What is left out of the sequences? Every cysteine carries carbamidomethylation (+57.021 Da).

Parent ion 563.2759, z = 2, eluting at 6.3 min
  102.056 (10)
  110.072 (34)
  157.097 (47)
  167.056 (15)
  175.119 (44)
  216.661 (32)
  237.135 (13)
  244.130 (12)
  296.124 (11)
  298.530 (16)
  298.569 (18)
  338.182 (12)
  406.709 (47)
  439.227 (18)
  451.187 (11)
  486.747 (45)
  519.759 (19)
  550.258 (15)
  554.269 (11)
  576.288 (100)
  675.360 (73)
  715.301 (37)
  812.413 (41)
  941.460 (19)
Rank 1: SPEHVHTYR
Probability correct: 0.99
Chemical formula: C49H72N16O15
Theoretical neutral mass: 1124.5363 Da
Intensity explained: 75%
Bonds covered: 8 of 8
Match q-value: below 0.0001
Source protein: DNA 3'-5' helicase (FRAAL6703, Q0RB62)
Location: 34-42
Protein's organism: Frankia alni
Neutral mass: 1124.537 Da
Annotated peaks: 102.056 -> immonium E, 110.072 -> immonium H, 157.097 -> a2, 175.119 -> y1, 237.135 -> internal-HV, 296.124 -> b3-H2O, 338.182 -> y2, 406.709 -> y6^2, 439.227 -> y3, 451.187 -> b4, 519.759 -> y8^2, 550.258 -> b5, 554.269 -> parent-H2O^2, 576.288 -> y4, 675.360 -> y5, 812.413 -> y6, 941.460 -> y7

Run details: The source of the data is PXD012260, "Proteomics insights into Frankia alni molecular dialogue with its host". Organism of origin: Frankia alni ACN14a. Sample conditions: strain: ACN14a. The peptides result from digestion with trypsin. Acquisition instrument: Q Exactive.